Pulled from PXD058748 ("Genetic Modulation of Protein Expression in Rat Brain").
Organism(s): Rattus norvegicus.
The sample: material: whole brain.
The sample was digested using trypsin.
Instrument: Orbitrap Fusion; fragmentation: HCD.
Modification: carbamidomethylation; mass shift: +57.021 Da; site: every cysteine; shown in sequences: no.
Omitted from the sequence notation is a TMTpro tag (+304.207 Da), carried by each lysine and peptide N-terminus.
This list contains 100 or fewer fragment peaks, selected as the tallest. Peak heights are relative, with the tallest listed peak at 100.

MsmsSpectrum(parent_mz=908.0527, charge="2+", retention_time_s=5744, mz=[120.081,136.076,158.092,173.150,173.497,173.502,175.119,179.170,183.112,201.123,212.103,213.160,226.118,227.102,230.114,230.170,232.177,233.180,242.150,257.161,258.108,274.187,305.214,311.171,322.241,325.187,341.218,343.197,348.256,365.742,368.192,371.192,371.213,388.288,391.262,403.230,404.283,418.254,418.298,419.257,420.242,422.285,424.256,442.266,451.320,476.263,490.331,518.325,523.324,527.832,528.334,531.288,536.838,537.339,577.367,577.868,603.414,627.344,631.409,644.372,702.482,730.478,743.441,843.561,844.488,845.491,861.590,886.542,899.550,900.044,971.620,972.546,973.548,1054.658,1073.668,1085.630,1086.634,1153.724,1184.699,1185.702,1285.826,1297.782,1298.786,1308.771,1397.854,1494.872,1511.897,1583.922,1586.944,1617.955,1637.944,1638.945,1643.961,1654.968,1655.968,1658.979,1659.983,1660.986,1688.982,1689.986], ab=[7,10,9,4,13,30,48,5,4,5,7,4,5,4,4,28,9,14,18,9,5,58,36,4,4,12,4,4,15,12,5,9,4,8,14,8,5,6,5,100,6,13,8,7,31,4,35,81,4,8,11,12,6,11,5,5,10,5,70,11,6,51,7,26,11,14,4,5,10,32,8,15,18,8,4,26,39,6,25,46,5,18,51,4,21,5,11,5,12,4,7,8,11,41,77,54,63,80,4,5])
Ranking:
  NVIVLQTVLQEVR [confident, 99%]
Molecular formula: C75[13C]7H144N20[15N]2O23
Error: -2.3 ppm
Intensity explained: 44%
Taxon: Rattus norvegicus
Neutral mass: 1814.091 Da
Residues the ladder does not order: none
Ion assignments: 419.257 b1 | 518.325 b2 | 631.409 b3 | 274.187 y2 | 730.478 b4 | 175.119 y1 | 305.214 cleaved tag | 490.331 a2 | 843.561 b5 | 1085.630 y9 | 1184.699 y10 | 1297.782 y11 | 973.548 y8+i | 972.546 y8 | 391.262 a1 | 531.288 y4 | 325.187 internal LQT-H2O | 844.488 y7 | 644.372 y5 | 603.414 a3 | 257.161 y2-NH3 | 158.092 y1-NH3 | 371.192 internal LQE | 403.230 y3 | 971.620 b6 | 1054.658 b7-H2O | 743.441 y6 | 442.266 internal VLQT | 702.482 a4 | 1153.724 b8-H2O | 627.344 y5-NH3 | 343.197 internal LQT | 341.218 internal VLQ